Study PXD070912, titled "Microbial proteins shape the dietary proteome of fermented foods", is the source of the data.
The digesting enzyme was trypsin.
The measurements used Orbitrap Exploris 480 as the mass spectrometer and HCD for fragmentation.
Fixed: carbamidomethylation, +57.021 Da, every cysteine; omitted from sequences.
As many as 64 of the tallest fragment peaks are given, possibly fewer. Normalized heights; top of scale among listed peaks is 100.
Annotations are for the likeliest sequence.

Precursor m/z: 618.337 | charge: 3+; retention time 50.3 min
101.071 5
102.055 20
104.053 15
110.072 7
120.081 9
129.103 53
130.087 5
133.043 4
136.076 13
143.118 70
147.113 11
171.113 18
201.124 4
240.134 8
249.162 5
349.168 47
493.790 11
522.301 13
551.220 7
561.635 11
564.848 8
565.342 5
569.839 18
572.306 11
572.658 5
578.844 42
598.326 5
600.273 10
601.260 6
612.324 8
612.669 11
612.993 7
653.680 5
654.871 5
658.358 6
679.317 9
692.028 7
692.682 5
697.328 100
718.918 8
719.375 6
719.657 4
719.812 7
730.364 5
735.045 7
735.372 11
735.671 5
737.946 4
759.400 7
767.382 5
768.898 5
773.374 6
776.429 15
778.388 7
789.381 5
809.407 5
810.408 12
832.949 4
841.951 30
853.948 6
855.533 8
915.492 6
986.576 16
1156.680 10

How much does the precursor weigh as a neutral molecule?
Multiplying (m/z − 1.00728) by 3 gives a neutral mass of 1851.989 Da.

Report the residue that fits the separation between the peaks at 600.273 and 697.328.
The observed gap, 97.055, agrees with the residue mass of proline (P), 97.053.

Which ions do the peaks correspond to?
102.055 -> immonium E; 104.053 -> immonium M; 110.072 -> immonium H; 129.103 -> y1-H2O+; 130.087 -> y1-NH3+; 143.118 -> a2+; 147.113 -> y1+; 171.113 -> b2+; 349.168 -> y3+; 522.301 -> b9++; 551.220 -> internal PGGHSD; 561.635 -> y15+++; 569.839 -> b10-H2O++; 578.844 -> b10++; 598.326 -> y11++; 600.273 -> y6+; 612.669 -> parent-NH3+++; 654.871 -> y12++; 658.358 -> b6+; 679.317 -> y7-H2O+; 697.328 -> y7+; 718.918 -> y13++; 776.429 -> y14++; 810.408 -> y8+; 832.949 -> y15-H2O++; 841.951 -> y15++; 853.948 -> b16++; 915.492 -> b8+; 1156.680 -> b10+

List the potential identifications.
1. GIMDKIKEKLPGGHSDK, almost certain